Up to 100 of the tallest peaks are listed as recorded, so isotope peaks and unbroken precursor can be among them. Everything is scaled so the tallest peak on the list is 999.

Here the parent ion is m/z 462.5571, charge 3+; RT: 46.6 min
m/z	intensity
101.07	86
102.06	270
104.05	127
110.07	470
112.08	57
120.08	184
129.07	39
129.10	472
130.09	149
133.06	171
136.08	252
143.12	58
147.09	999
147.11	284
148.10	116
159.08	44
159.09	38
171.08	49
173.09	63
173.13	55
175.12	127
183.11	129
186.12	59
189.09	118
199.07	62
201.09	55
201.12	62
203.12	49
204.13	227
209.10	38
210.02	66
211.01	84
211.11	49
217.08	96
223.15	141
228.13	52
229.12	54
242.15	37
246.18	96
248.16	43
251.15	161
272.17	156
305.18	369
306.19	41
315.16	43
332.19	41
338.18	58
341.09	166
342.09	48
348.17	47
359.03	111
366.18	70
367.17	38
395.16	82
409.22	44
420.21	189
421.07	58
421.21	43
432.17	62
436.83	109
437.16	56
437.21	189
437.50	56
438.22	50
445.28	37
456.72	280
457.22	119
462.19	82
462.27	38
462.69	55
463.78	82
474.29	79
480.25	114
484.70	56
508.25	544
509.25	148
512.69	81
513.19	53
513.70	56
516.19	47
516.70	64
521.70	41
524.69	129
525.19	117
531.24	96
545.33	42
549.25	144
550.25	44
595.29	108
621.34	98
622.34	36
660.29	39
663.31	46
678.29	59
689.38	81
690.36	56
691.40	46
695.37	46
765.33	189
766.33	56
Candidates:
* HIDAALSEEN[Deamidated]TGK (prob. 99%)
Formula: C57H92N16O24; Mass error: +1.8 ppm; Bonds covered: 11 of 12; Protein: Interstitial collagenase (MMP1, P03956); Taxon: Homo sapiens; Observed mass: 1384.649 Da; Residues whose order the peaks leave open: H1-I2
Fragment annotation:
508.25	b5
129.10	y1-18
110.07	imm(H)
305.18	y3
147.11	y1
102.06	imm(E)
204.13	y2
420.21	y4
437.21	b4
765.33	y7
251.15	b2
130.09	y1-17
509.25	b5 13C
549.25	y5
223.15	a2
480.25	a5
621.34	b6
531.24	y5-18
366.18	b3
186.12	y2-18
678.29	y6
338.18	a3
766.33	y7 13C
438.22	b4 13C
348.17	b3-18
409.22	a4
550.25	y5 13C
421.21	y4 13C
306.19	y3 13C
660.29	y6-18
622.34	b6 13C

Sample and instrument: The sample comes from Homo sapiens. Proteins were digested with trypsin. The method of fragmentation was HCD.